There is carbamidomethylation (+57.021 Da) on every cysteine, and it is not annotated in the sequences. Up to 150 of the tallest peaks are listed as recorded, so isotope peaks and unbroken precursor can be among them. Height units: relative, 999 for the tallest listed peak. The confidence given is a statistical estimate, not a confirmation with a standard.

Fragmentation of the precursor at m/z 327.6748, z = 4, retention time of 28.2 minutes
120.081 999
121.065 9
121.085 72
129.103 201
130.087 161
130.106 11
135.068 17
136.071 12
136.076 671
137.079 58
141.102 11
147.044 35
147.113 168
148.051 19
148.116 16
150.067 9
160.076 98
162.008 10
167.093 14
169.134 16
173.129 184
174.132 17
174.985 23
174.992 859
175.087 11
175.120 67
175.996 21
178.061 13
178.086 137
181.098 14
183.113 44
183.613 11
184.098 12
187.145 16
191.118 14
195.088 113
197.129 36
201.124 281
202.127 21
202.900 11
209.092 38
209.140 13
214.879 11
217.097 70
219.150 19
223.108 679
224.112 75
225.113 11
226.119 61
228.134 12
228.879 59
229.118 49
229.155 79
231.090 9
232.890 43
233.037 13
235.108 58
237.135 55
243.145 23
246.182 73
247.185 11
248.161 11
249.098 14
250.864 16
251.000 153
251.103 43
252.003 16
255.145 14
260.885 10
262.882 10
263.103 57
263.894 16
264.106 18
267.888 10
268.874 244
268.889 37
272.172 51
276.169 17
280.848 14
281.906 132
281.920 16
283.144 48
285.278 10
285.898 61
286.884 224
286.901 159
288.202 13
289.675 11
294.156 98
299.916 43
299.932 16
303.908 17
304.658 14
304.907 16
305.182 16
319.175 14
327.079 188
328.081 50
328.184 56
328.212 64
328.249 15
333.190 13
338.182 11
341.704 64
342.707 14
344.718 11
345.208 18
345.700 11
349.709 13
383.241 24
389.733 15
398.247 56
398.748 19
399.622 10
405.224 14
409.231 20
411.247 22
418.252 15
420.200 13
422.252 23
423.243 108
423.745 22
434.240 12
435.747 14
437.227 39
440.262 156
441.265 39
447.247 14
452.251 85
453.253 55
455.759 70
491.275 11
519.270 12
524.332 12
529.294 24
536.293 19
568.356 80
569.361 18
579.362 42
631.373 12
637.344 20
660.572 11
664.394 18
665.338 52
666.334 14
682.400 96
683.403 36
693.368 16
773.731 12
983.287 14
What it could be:
  SYFDLNKGHVK, probability 99%
Mods: none; Molecular formula: C60H90N16O17; Theoretical neutral mass: 1306.6670 Da; Cleavages seen: 9 of 10; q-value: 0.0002; Species: Saccharomyces cerevisiae; Observed mass: 1306.670 Da
Peak assignments: 120.081 immonium F, 121.085 immonium F isotope, 129.103 y1-H2O, 130.087 y1-NH3, 130.106 y1-H2O isotope, 136.076 immonium Y, 137.079 immonium Y isotope, 147.113 y1, 148.116 y1 isotope, 167.093 int GH-CO, 183.613 y3-NH3++, 195.088 int GH, 201.124 int DL-CO, 202.127 int DL-CO isotope, 209.140 int HV-CO, 223.108 a2, 224.112 a2 isotope, 225.113 a2 2nd isotope, 228.134 int LN, 229.118 int DL, 229.155 y2-NH3, 235.108 int FD-CO, 237.135 int HV, 243.145 int NK, 246.182 y2, 247.185 y2 isotope, 251.103 b2, 263.103 int FD, 264.106 int FD isotope, 276.169 y5-NH3++, 294.156 int GHV, 333.190 y6-NH3++, 341.704 y6++, 383.241 y3, 389.733 y7-NH3++, 398.247 y7++, 398.748 y7++ isotope, 422.252 y4-H2O, 437.227 int NKGH, 440.262 y4, 441.265 y4 isotope, 447.247 y8-NH3++, 455.759 y8++, 529.294 y9++, 568.356 y5, 569.361 y5 isotope, 682.400 y6, 683.403 y6 isotope

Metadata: The sample comes from Saccharomyces cerevisiae. Conditions of this sample: strain: BY4742 derivative; material: purified oligosaccharyltransferase complex; genotype: OST3 complex only (ost6 deletion, OST3 overexpression, OST4-1D4 tag); extract: tryptic peptides, EndoH deglycosylated. Digest: trypsin. Fragmentation was carried out by HCD, with Q Exactive as the instrument.